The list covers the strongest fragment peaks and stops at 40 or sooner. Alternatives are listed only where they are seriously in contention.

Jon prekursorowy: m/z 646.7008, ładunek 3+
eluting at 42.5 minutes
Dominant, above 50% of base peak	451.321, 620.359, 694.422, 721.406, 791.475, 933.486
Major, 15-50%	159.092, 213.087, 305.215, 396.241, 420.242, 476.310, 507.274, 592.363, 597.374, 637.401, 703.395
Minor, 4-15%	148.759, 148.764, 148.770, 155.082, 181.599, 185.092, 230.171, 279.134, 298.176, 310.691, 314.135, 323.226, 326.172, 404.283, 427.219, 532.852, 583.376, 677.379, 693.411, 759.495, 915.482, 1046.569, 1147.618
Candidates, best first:
1. [TMTpro]-DSITPDITPGWK[TMTpro]	99%
Explained intensity: 81% | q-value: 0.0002 | Precursor neutral mass: 1937.081 Da | Order taken from the database: P5-D6
Ions assigned:
ion	m/z
internal-PG	155.08
imm(W)	159.09
internal-PD-28	185.09
internal-PD	213.09
cleaved tag	305.22
y2-17^2	310.69
internal-TPD	314.14
internal-PDI	326.17
y4^2	396.24
b1	420.24
internal-ITPD	427.22
y1	451.32
b2	507.27
a3	592.36
b3	620.36
y2	637.40
a4	693.41
y3	694.42
b4-18	703.40
b4	721.41
y4	791.48
b6-18	915.48
b6	933.49
b7	1046.57
b8	1147.62

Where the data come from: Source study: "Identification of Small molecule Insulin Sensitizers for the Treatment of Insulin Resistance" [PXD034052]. Sample source (organism): Mus musculus. Experimental condition: multiplex: pooled TMTpro-16plex channels of mixed experimental conditions. Cleavage enzyme: trypsin. The instrument in this experiment was Orbitrap Eclipse; ions were fragmented by HCD.